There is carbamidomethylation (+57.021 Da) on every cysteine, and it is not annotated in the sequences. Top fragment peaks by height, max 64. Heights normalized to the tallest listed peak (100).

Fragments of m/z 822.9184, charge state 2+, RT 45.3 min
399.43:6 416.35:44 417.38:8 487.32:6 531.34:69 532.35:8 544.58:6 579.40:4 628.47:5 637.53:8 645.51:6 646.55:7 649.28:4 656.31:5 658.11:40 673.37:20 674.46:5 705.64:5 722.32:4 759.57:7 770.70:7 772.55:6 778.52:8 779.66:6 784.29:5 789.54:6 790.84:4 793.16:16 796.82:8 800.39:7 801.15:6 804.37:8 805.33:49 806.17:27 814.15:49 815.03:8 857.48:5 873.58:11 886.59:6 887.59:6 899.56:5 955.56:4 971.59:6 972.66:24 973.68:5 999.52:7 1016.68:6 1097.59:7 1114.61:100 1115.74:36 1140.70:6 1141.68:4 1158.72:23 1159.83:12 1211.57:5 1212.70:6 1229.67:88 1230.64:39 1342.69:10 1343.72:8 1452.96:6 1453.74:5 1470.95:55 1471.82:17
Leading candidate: SNERGEVNIDDLKR
Probability: 99%
Modifications: none
Chemical formula: C66H113N23O26
Theoretical neutral mass: 1643.8227 Da
Error: -0.3 ppm
Intensity explained: 77%
Backbone bonds with an ion: 10 of 13
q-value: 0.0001
From protein: Probable glycine dehydrogenase (decarboxylating) subunit 2 (gcvPB, A6QH79)
Order not fixed by the main ion series: S1-E3, G5-E6
Explained peaks: {"399.43": "y3-NH3", "416.35": "y3", "417.38": "y3 isotope", "487.32": "b4", "531.34": "y4", "532.35": "y4 isotope", "628.47": "y5-H2O", "645.51": "a6", "646.55": "y5", "656.31": "b6-NH3", "658.11": "y11^2", "673.37": "b6", "674.46": "b6 isotope", "759.57": "y6", "772.55": "b7", "814.15": "p-H2O^2", "873.58": "y7", "886.59": "b8", "955.56": "y8-NH3", "971.59": "a9", "972.66": "y8", "973.68": "y8 isotope", "999.52": "b9", "1097.59": "b10-NH3", "1114.61": "b10", "1115.74": "b10 isotope", "1140.70": "y10-H2O", "1158.72": "y10", "1159.83": "y10 isotope", "1211.57": "b11-H2O", "1212.70": "b11-NH3", "1229.67": "b11", "1230.64": "b11 isotope", "1342.69": "b12", "1343.72": "b12 isotope", "1470.95": "b13", "1471.82": "b13 isotope"}

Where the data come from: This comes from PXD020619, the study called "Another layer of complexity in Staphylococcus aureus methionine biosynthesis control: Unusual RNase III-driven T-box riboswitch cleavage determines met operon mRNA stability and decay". Sample: Staphylococcus aureus subsp. aureus str. Newman. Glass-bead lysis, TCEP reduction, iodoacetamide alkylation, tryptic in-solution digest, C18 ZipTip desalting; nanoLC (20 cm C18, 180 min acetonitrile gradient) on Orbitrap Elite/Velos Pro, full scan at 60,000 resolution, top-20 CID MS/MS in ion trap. Peptides were generated by digestion with trypsin. Fragmentation | CID. MS2 resolution: low (0.5 m/z tolerance).